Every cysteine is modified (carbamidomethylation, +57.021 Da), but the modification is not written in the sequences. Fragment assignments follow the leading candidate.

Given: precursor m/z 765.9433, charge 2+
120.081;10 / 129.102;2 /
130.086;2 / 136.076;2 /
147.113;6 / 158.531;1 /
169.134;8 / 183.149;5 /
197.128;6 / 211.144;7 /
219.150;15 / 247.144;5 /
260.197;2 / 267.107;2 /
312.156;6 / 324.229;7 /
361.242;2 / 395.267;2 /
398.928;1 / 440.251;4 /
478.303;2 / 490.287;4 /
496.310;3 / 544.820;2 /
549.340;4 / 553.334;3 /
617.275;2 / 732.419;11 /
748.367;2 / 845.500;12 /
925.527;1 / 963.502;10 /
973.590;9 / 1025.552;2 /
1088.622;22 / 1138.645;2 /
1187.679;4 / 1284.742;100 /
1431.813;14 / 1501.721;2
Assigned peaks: 120.081 -> F immonium, 129.102 -> y1-18, 130.086 -> y1-17, 147.113 -> y1, 169.134 -> internal PV-28, 197.128 -> internal PV, 219.150 -> a2, 247.144 -> b2, 260.197 -> y2, 312.156 -> internal PVD, 361.242 -> y3, 440.251 -> internal PVDK, 490.287 -> y4, 544.820 -> y9^2, 553.334 -> internal PVDKL, 732.419 -> y6, 845.500 -> y7, 973.590 -> y8, 1088.622 -> y9, 1187.679 -> y10, 1284.742 -> y11, 1431.813 -> y12
Peptide candidates:
1. VFPVDKLLEETIK | high
Formula: C72H119N15O21
Calculated mass: 1529.8705 Da
Precursor mass error: +1.0 ppm
Cleavages seen: 11 of 12
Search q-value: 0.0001

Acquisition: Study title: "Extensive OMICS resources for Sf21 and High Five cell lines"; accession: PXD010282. The study's record names Spodoptera frugiperda and Trichoplusia ni. Recorded for this sample: strain: High Five; material: cells; extract: tryptic peptides, high pH reversed-phase prefractionated; method: MaxQuant Andromeda peak list, HCD FTMS. Cleaved with trypsin. Note that fragments of known charge are reported as if singly charged.